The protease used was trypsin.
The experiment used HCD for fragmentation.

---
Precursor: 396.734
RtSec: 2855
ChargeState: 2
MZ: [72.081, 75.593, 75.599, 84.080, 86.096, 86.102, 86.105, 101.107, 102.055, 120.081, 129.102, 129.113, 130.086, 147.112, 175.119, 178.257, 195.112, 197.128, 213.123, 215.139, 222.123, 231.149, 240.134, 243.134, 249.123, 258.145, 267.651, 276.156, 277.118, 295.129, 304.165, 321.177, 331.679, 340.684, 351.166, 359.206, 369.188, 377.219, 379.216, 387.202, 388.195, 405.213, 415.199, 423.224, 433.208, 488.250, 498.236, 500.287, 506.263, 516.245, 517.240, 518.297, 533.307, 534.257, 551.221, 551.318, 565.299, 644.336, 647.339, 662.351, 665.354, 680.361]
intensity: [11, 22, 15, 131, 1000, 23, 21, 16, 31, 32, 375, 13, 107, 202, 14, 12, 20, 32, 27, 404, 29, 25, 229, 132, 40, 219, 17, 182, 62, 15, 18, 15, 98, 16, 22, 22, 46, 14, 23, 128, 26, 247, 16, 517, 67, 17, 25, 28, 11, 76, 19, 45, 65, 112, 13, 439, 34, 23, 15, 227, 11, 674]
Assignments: imm(V) (72.081) | imm(K-NH3) (84.080) | a1 (101.107) | imm(F) (120.081) | y1-H2O (129.102) | y1-NH3 (130.086) | y1 (147.112) | y3 (321.177) | y5 (565.299) | y6-NH3 (647.339)
Candidate peptides:
  KVPFSSK (0.85)
  another sequence or form (0.15)
Mods: none
Monoisotopic mass: 791.4541 Da
Share of listed intensity explained: 14%
Cleavages seen: 3 of 6
Neutral mass: 791.453 Da
Order taken from the database: K1-V2, P3-F4